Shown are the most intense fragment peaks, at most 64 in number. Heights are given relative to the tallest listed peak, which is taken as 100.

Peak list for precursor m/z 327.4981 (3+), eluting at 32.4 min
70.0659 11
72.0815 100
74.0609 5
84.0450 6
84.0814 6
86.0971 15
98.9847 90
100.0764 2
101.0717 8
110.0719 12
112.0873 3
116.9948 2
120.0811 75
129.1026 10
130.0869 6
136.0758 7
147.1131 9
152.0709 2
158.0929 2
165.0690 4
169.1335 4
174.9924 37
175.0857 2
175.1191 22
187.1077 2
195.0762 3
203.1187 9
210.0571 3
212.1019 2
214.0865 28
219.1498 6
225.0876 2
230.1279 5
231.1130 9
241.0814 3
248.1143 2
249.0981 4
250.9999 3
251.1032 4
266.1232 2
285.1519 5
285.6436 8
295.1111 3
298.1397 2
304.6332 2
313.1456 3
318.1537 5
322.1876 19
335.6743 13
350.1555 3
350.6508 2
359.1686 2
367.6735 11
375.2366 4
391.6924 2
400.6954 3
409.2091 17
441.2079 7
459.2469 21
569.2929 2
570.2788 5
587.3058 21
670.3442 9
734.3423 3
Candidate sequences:
#1 VFM[+15.9949]QHFR (99%)
Chemical formula: C45H65N13O10S
Intensity explained: 54%
Bond coverage: 6 of 6
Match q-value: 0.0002
Order not shown by the fragments: none
Peak annotations: 72.0815 imm(V) | 84.0450 imm(Q-NH3) | 101.0717 imm(Q) | 110.0719 imm(H) | 112.0873 imm(R-NH3) | 120.0811 imm(F) | 158.0929 y1-NH3 | 175.1191 y1 | 219.1498 a2 | 230.1279 y3++ | 266.1232 QH internal | 285.6436 y4-NH3++ | 295.1111 FM[+15.9949] internal | 322.1876 y2 | 335.6743 y5-CH4SO++ | 367.6735 y5++ | 409.2091 y6-CH4SO++ | 441.2079 y6++ | 459.2469 y3 | 569.2929 y4-H2O | 570.2788 y4-NH3 | 587.3058 y4 | 670.3442 y5-CH4SO | 734.3423 y5

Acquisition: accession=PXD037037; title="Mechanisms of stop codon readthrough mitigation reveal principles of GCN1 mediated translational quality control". Organisms in this study: Caenorhabditis elegans and Homo sapiens. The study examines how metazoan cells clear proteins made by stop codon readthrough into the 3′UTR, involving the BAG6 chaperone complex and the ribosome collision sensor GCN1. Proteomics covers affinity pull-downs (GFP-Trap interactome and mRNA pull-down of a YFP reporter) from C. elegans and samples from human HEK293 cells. The digesting enzyme was trypsin. Spectra were recorded on Q Exactive HF using HCD fragmentation.